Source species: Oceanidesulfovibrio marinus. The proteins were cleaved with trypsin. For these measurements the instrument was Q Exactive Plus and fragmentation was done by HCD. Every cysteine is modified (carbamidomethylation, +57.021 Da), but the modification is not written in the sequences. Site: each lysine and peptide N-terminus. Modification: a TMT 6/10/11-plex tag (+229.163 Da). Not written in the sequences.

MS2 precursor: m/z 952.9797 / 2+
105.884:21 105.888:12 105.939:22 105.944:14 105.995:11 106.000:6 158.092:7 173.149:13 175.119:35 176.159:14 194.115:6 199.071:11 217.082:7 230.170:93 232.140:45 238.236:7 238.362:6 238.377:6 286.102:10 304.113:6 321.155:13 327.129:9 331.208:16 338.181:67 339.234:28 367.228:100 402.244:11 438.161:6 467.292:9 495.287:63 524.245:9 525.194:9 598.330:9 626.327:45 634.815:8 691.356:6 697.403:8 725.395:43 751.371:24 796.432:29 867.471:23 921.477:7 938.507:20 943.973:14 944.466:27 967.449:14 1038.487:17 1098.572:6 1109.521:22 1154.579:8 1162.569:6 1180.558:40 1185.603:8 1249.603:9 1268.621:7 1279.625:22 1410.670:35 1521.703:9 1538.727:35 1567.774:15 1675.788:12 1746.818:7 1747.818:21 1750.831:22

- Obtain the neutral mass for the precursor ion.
  (m/z − 1.00728) × 2 = 1903.945 Da.

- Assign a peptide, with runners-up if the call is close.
  HQMVAAASENLGEYR
Confidence: very high

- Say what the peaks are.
  158.092 = y1-NH3; 175.119 = y1; 199.071 = internal SE-H2O; 217.082 = internal SE; 230.170 = intact tag; 321.155 = y2-NH3; 338.181 = y2; 339.234 = a1; 367.228 = b1; 467.292 = a2; 495.287 = b2; 524.245 = y4; 598.330 = a3; 626.327 = b3; 634.815 = b10^2+; 691.356 = b11^2+; 697.403 = a4; 725.395 = b4; 751.371 = y6; 796.432 = b5; 867.471 = b6; 921.477 = b7-NH3; 938.507 = b7; 943.973 = parent-H2O^2+; 944.466 = parent-NH3^2+; 967.449 = y8; 1038.487 = y9; 1109.521 = y10; 1154.579 = b9; 1180.558 = y11; 1268.621 = b10; 1279.625 = y12; 1410.670 = y13; 1521.703 = y14-NH3; 1538.727 = y14; 1567.774 = b13

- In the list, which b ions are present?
  b1, b2, b3, b4, b5, b6, b7, b9, b10, b11 and b13.